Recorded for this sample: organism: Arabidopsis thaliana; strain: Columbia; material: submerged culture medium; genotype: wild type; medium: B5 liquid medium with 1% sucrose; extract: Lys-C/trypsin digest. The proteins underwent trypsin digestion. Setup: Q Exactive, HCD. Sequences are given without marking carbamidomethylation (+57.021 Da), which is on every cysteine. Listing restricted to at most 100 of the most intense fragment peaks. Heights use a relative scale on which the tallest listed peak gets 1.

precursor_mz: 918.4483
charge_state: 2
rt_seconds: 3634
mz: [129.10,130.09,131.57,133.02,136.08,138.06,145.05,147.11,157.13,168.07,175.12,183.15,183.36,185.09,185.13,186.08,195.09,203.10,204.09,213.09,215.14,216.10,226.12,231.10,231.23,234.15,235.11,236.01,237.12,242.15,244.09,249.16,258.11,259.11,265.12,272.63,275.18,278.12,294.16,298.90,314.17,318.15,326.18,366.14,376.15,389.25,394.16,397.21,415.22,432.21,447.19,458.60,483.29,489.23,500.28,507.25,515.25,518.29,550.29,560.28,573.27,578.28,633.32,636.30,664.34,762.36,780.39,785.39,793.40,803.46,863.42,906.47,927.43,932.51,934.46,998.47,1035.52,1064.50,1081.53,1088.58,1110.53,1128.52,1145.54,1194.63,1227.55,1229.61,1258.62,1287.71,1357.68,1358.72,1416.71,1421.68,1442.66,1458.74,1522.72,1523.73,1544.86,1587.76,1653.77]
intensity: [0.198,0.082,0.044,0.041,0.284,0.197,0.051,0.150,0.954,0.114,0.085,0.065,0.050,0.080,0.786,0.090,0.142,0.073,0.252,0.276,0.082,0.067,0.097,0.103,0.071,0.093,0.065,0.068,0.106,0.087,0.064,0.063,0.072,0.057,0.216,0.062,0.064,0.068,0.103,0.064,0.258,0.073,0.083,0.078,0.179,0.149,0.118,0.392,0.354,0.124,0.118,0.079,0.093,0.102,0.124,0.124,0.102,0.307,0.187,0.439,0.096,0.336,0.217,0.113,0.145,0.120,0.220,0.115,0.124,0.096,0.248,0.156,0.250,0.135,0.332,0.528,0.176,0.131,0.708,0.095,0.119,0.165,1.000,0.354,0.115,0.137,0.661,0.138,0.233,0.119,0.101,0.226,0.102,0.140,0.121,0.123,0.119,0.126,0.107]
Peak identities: 147.11 = y1 +K, 389.25 = y3 +NK, 518.29 = y4 +E, 633.32 = y5 +D, 780.39 = y6 +F, 927.43 = y7 +M[Oxidation], 998.47 = y8 +A, 1145.54 = y9 +F, 573.27 = y9(2+), 1258.62 = y10 +I, 1421.68 = y11 +Y, 1522.72 = y12 +T, 185.13 = b2 +AI, 314.17 = b3 +E, 415.22 = b4 +T, 578.28 = b5 +Y, 129.10 = y1-18, 130.09 = y1-17, 500.28 = y4-18, 863.42 = y7-64, 934.46 = y8-64, 1081.53 = y9-64, 1128.52 = y9-17, 1357.68 = y11-64, 1458.74 = y12-64, 397.21 = b4-18, 560.28 = b5-18, 157.13 = a2, 550.29 = a5, 203.10 = ET-28 internal, 213.09 = ET-18 internal, 216.10 = EN-28 internal, 231.10 = ET internal, 237.12 = TY-28 internal, 244.09 = EN internal, 265.12 = TY internal, 376.15 = ETY-18 internal, 394.16 = ETY internal, 136.08 = imm Y, 1523.73 = y12 13C
Proposed sequence: AIETYIFAM[Oxidation]FDENKK
Probability correct: 0.99
Formula: C84H126N18O26S
Calculated mass: 1834.8811 Da
Bond coverage: 12 of 14
Precursor neutral mass: 1834.882 Da
Residues whose order the peaks leave open: A1-I2, N13-K14